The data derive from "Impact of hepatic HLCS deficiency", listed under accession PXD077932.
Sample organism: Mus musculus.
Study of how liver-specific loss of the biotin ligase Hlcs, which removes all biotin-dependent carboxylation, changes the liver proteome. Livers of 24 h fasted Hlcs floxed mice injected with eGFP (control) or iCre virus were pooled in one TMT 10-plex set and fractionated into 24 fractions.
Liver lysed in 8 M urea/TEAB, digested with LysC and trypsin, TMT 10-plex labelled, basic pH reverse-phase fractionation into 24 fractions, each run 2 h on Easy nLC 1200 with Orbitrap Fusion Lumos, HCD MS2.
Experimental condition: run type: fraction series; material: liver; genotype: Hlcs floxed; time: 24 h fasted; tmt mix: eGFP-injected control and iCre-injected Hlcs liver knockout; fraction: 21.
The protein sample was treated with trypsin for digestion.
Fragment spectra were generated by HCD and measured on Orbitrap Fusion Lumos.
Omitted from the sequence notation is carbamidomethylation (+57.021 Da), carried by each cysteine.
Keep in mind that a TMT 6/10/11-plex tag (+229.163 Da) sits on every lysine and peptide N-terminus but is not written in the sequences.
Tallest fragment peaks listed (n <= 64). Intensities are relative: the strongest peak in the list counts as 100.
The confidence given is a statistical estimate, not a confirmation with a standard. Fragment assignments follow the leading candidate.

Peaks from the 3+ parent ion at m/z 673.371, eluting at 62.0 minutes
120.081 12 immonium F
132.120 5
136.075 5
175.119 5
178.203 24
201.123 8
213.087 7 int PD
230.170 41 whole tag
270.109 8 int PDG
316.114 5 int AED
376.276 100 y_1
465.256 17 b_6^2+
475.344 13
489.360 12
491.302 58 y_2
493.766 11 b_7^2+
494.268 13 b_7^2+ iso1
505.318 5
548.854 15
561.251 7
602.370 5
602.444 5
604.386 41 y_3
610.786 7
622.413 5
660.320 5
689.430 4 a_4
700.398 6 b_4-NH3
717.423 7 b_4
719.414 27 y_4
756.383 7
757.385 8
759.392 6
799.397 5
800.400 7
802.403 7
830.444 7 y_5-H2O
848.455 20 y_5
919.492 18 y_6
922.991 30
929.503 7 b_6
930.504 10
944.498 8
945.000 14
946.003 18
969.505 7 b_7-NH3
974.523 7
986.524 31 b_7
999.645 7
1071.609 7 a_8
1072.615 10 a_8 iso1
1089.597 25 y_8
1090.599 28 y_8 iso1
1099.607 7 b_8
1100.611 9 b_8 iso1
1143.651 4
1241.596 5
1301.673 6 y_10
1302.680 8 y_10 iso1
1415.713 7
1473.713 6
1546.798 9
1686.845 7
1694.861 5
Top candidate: ARP(+15.99)FPDGLAEDIDK
Confidence: 70%
Precursor neutral mass: 2017.091 Da